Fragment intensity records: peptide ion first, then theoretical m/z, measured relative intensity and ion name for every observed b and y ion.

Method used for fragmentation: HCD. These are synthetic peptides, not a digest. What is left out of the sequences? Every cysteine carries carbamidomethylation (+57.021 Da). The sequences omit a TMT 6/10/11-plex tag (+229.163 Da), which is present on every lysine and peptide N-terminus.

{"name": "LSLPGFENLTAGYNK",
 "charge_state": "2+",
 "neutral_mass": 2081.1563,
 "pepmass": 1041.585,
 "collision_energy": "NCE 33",
 "masses": [543.370, 430.286, 1539.800, 343.254, 710.403, 882.488, 781.441, 490.319, 376.276, 770.404, 1109.615, 973.556, 653.382, 1087.599, 995.572, 1238.658, 697.445, 844.513, 1200.683, 1301.730, 1739.917, 1372.767, 1442.748, 640.423, 826.946, 1385.726, 1429.789, 1592.852, 1652.885, 693.367, 1706.895],
 "heights": [999, 839, 430, 370, 320, 260, 240, 210, 190, 160, 120, 100, 90, 90, 80, 80, 70, 70, 70, 60, 50, 40, 40, 30, 30, 30, 20, 20, 20, 10, 10],
 "label": ["b3", "b2", "y12", "b1", "y4", "y6", "y5", "y2", "y1", "y12^2+", "y8", "b7", "y3", "b8", "y7", "y9", "b5", "b6", "b9", "b10", "y14", "b11", "y11", "b4", "y13^2+", "y10", "b12", "b13", "y13", "y10^2+", "b14"]}

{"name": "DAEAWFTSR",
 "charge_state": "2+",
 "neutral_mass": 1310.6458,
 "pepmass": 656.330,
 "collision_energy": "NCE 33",
 "masses": [802.393, 616.314, 967.463, 345.197, 545.277, 175.119, 767.383, 949.462, 416.234, 1050.509, 896.426, 696.346, 262.151, 510.267, 363.199],
 "heights": [999, 859, 799, 609, 529, 509, 500, 450, 190, 180, 160, 140, 100, 90, 50],
 "label": ["b5", "b4", "y8", "b1", "b3", "y1", "y6", "b6", "b2", "b7", "y7", "y5", "y2", "y4", "y3"]}

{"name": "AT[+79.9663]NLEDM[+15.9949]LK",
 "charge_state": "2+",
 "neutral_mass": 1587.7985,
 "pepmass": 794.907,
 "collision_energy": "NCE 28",
 "masses": [1107.592, 376.276, 482.221, 636.395, 953.418, 301.207, 838.391, 709.348, 751.422, 880.465, 489.360, 596.264, 993.549, 1213.537, 1100.453],
 "heights": [999, 929, 929, 859, 689, 569, 390, 350, 330, 310, 250, 210, 180, 90, 60],
 "label": ["y7", "y1", "b2", "y3", "b6", "b1", "b5", "b4", "y4", "y5", "y2", "b3", "y6", "b8", "b7"]}

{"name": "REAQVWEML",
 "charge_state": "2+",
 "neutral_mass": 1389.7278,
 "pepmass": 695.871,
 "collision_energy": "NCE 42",
 "masses": [357.708, 714.410, 813.478, 564.804, 407.243, 500.282, 132.102, 263.142, 586.351, 999.557, 386.271, 1128.600, 515.314],
 "heights": [999, 719, 579, 539, 509, 500, 210, 200, 180, 180, 130, 130, 60],
 "label": ["b4^2+", "b4", "b5", "b7^2+", "b5^2+", "b6^2+", "y1", "y2", "b3", "b6", "b1", "b7", "b2"]}

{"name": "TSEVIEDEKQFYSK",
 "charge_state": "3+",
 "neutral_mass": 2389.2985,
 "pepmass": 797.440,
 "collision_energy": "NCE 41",
 "masses": [547.292, 376.276, 646.361, 463.308, 1003.515, 331.218, 626.371, 773.440, 759.445, 418.250, 694.403, 888.488, 901.498, 1132.557, 809.440, 745.411, 629.882, 816.438, 882.975, 751.916, 964.506, 1030.551, 1502.826],
 "heights": [999, 709, 629, 430, 430, 320, 310, 300, 270, 250, 180, 160, 160, 150, 120, 90, 80, 70, 50, 40, 40, 40, 30],
 "label": ["b3", "y1", "b4", "y2", "b7", "b1", "y3", "y4", "b5", "b2", "y7^2+", "b6", "y5", "b8", "b10^2+", "b9^2+", "y6^2+", "y9^2+", "b11^2+", "y8^2+", "b12^2+", "y13^2+", "y8"]}

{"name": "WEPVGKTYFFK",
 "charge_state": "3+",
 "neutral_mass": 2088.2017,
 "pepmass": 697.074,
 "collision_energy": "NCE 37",
 "masses": [772.966, 545.292, 416.250, 837.487, 523.344, 376.276, 670.413, 934.524, 674.905, 578.350, 833.476, 710.405, 628.874, 857.474, 741.413, 724.439, 783.940, 1348.803, 646.394],
 "heights": [999, 609, 290, 280, 220, 200, 200, 170, 160, 140, 120, 110, 100, 80, 70, 60, 60, 50, 40],
 "label": ["y9^2+", "b2", "b1", "y10^2+", "y2", "y1", "y3", "y5", "y7^2+", "b6^2+", "y4", "b8^2+", "b7^2+", "b10^2+", "b4", "y8^2+", "b9^2+", "y7", "y6^2+"]}

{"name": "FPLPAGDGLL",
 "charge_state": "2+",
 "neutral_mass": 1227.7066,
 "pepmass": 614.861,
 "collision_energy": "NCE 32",
 "masses": [587.375, 984.535, 755.465, 377.239, 927.514, 245.186, 642.346, 132.102, 812.487, 474.291, 1097.619],
 "heights": [999, 699, 170, 120, 90, 60, 50, 40, 40, 30, 30],
 "label": ["b3", "b8", "b5", "b1", "b7", "y2", "y7", "y1", "b6", "b2", "b9"]}

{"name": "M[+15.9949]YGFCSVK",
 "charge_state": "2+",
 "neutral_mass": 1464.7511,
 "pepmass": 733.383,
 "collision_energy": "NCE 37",
 "masses": [376.276, 1089.560, 722.407, 926.497, 562.376, 475.344, 377.206, 869.475, 540.269, 597.290, 744.359, 991.422, 904.389],
 "heights": [999, 529, 470, 470, 450, 330, 250, 200, 60, 50, 50, 40, 20],
 "label": ["y1", "y7", "y4", "y6", "y3", "y2", "b1", "y5", "b2", "b3", "b4", "b6", "b5"]}

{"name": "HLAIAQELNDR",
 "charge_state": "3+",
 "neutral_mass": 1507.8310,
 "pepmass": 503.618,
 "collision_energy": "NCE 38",
 "masses": [551.350, 367.229, 480.313, 175.119, 276.179, 517.273, 368.239, 646.315, 240.660, 845.411, 774.374, 664.434, 404.189, 332.721, 735.471, 184.118, 290.146, 958.495],
 "heights": [999, 899, 519, 350, 290, 270, 250, 250, 230, 210, 180, 150, 140, 70, 60, 50, 40, 30],
 "label": ["b3", "b1", "b2", "y1", "b3^2+", "y4", "b5^2+", "y5", "b2^2+", "y7", "y6", "b4", "y3", "b4^2+", "b5", "b1^2+", "y2", "y8"]}

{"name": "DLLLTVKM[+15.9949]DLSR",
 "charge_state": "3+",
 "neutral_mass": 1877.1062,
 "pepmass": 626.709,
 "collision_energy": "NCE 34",
 "masses": [375.235, 752.446, 621.415, 175.119, 571.365, 345.197, 684.449, 852.505, 458.281, 597.839, 654.381, 785.497, 710.923, 262.151, 497.781, 547.315, 694.933, 490.262, 637.297],
 "heights": [999, 629, 400, 300, 220, 180, 150, 130, 120, 80, 70, 70, 60, 40, 40, 40, 40, 30, 30],
 "label": ["y3", "b9^2+", "b7^2+", "y1", "b3", "b1", "b4", "b11^2+", "b2", "y8^2+", "y9^2+", "b5", "y10^2+", "y2", "y6^2+", "y7^2+", "b8^2+", "y4", "y5"]}

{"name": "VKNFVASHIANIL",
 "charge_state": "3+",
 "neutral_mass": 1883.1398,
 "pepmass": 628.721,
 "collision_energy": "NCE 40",
 "masses": [602.876, 559.360, 523.842, 671.406, 474.308, 400.773, 1204.745, 1117.713, 245.186, 329.239, 1046.676, 727.948, 763.466, 947.608],
 "heights": [999, 460, 210, 200, 150, 50, 50, 30, 20, 20, 20, 10, 10, 10],
 "label": ["b7^2+", "b6^2+", "b5^2+", "b8^2+", "b4^2+", "b3^2+", "b7", "b6", "y2", "b1", "b5", "b9^2+", "b10^2+", "b4"]}

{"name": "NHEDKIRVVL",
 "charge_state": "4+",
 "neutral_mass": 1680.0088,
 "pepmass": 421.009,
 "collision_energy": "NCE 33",
 "masses": [536.358, 600.879, 344.213, 481.272, 451.266, 241.140, 478.845, 305.661, 363.174, 132.102, 517.312, 484.289, 361.538, 446.608, 399.233, 599.424, 231.170, 486.340, 598.345, 541.803, 610.315, 725.342, 669.409],
 "heights": [999, 989, 819, 390, 370, 350, 350, 220, 220, 170, 170, 150, 120, 120, 80, 80, 70, 60, 40, 20, 20, 20, 10],
 "label": ["y7^2+", "y8^2+", "b1", "b2", "b7^3+", "b2^2+", "y6^2+", "b3^2+", "b4^2+", "y1", "b9^3+", "b8^3+", "b5^3+", "y9^3+", "b6^3+", "y5", "y2", "y4", "b6^2+", "b5^2+", "b3", "b4", "y9^2+"]}

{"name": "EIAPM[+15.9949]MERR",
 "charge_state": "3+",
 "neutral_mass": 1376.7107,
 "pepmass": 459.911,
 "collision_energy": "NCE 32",
 "masses": [543.334, 166.114, 472.297, 175.119, 359.213, 296.155, 331.220, 418.199, 510.260, 602.307, 1047.505, 591.303, 453.718, 787.422, 230.635, 835.391],
 "heights": [999, 729, 519, 290, 250, 110, 110, 60, 60, 60, 60, 50, 20, 20, 10, 10],
 "label": ["b3", "y2^2+", "b2", "y1", "b1", "y4^2+", "y2", "y6^2+", "y8^2+", "b8^2+", "b7", "y4", "y7^2+", "b5", "y3^2+", "y6"]}